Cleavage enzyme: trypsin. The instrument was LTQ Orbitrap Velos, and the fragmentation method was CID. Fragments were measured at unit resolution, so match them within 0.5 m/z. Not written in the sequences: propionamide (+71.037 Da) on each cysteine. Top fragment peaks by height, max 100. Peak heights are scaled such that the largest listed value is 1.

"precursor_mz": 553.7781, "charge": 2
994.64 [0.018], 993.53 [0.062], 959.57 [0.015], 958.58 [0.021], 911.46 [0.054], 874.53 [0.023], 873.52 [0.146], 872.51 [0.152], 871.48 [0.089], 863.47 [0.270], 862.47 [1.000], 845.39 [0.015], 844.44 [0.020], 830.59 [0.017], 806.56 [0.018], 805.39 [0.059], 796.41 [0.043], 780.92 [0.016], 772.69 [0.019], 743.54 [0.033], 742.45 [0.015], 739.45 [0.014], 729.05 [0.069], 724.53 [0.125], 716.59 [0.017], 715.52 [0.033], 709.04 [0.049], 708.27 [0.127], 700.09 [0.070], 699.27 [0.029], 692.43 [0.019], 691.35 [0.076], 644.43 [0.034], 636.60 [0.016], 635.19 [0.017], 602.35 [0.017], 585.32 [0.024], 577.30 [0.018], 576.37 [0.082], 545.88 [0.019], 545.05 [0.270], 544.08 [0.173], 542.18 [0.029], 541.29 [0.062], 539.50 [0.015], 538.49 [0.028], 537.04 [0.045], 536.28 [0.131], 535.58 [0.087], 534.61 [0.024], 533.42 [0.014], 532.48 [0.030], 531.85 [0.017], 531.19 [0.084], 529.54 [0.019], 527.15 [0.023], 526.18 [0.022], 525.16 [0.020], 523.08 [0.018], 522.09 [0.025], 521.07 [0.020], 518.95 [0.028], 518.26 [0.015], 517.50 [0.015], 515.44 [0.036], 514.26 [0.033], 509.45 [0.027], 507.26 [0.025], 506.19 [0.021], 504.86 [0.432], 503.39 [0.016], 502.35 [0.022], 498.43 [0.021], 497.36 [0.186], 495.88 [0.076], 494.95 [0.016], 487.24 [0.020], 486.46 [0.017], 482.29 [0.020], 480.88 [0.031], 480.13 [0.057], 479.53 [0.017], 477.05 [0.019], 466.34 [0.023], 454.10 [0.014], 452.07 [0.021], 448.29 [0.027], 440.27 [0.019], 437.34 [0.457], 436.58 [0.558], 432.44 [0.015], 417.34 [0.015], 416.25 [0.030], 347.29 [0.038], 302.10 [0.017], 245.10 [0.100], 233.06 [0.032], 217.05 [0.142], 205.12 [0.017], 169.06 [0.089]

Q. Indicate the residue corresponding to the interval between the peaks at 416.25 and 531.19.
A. The interval measures 114.94 and matches aspartate (D), residue mass 115.03.

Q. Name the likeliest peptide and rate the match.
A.
1) LMGNDAGTSLK - 99%

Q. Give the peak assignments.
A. 862.47 y_9, 863.47 y_9 13C, 545.05 p-H2O(2+), 497.36 y_10(2+), 217.05 a_2, 245.10 b_2, 531.19 b_5, 576.37 y_6, 691.35 y_7, 993.53 y_10, 805.39 y_8, 347.29 y_3, 514.26 b_5-NH3, 416.25 b_4, 448.29 y_4, 585.32 b_6-NH3, 487.24 y_5-H2O, 692.43 y_7 13C, 577.30 y_6 13C, 994.64 y_10 13C, 806.56 y_8 13C

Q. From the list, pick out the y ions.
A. y3, y4, y6, y7, y8, y9 and y10.

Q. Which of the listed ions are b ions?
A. b2, b4 and b5.